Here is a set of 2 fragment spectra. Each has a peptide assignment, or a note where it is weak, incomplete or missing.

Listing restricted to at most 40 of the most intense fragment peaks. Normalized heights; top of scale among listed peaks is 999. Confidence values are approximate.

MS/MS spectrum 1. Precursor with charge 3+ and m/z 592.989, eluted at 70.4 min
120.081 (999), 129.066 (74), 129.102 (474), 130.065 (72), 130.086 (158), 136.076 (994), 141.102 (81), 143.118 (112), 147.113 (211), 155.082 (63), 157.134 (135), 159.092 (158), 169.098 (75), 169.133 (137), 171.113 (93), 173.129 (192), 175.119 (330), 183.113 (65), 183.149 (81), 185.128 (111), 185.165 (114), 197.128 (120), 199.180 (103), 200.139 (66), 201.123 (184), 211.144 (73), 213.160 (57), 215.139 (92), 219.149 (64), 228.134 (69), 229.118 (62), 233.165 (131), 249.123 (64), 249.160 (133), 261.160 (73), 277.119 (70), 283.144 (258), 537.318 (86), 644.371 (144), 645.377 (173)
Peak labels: 147.113 = y1+; 129.102 = y1-H2O+; 130.086 = y1-NH3+; 120.081 = imm. F
What it could be:
#1 KSFLVNTGAEAVENAVK (confidence 0.60)
Observed mass: 1775.945 Da

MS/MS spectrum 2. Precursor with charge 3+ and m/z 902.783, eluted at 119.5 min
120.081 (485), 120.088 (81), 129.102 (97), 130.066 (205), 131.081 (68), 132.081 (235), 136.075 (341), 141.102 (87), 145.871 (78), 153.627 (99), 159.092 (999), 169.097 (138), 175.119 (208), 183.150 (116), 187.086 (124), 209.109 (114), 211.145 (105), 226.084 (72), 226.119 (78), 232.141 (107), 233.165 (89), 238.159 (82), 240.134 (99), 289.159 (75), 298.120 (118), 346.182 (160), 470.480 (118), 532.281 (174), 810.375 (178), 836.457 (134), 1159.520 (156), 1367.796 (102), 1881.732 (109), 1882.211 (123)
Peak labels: 175.119 = y1+; 232.141 = y2+; 289.159 = y3+; 346.182 = y4+; 532.281 = y6+; 810.375 = y8+; 1159.520 = y10+; 141.102 = PA-CO internal; 169.097 = PA internal; 183.150 = PI-CO internal; 211.145 = PI internal; 240.134 = PAA internal; 136.075 = imm. Y; 159.092 = imm. W
What it could be:
#1 LLGTVGEPINPAAWQWYYDSVGGGR (confidence 0.90)
Observed mass: 2705.327 Da; Order not fixed by the main ion series: L1-Q15, W16-Y17, Y18-D19, S20-V21

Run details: Recorded for this sample: organism: wastewater treatment plant microbial community; extract: total protein, tryptic peptides. Proteins were cut into peptides with trypsin. Peptides were fragmented with HCD and the spectra were recorded on Q Exactive Plus.